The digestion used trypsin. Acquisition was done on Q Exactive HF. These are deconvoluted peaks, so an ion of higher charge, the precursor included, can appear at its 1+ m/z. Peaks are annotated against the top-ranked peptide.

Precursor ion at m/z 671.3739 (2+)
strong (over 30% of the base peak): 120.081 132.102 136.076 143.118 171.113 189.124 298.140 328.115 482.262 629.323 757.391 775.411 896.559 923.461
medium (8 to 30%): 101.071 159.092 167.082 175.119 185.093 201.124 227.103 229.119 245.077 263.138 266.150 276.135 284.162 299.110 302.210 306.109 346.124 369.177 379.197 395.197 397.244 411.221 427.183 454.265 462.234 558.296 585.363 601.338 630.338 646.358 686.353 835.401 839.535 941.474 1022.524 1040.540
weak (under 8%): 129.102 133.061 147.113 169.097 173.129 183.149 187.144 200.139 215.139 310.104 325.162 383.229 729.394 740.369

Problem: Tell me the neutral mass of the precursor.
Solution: From (m/z − 1.00728) × 2 we get 1340.733 Da.

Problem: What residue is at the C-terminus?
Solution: L/I = leucine or isoleucine.

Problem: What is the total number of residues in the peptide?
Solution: A total of 13 residues.

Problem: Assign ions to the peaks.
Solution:
y1: 132.102
y2: 189.124
y3: 302.210
y6: 585.363
b2: 169.097
b3: 298.140
b4: 369.177
b5: 482.262
b7: 757.391
b9: 941.474
b10: 1040.540
y2-18: 171.113
b7-17: 740.369
b9-18: 923.461
b10-18: 1022.524
a5: 454.265
a7: 729.394
PS-18 internal: 167.082
PS internal: 185.093
PE internal: 227.103
PSV-18 internal: 266.150
FQ internal: 276.135
PSV internal: 284.162
PSVL internal: 397.244
PEAL internal: 411.221
PEALF internal: 558.296
PEALFQ internal: 686.353
imm. Q: 101.071
imm. F: 120.081

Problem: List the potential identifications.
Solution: APEALFQPSVLGL - 99%

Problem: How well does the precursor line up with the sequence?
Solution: Expected m/z 671.3743; deviation -0.6 ppm.

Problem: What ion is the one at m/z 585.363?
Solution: m/z 585.363 is due to y6, that is, the last 6 residues (PSVLGL), charge 1+.

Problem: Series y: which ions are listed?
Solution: y1, y2, y3 and y6.

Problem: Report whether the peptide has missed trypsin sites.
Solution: Zero.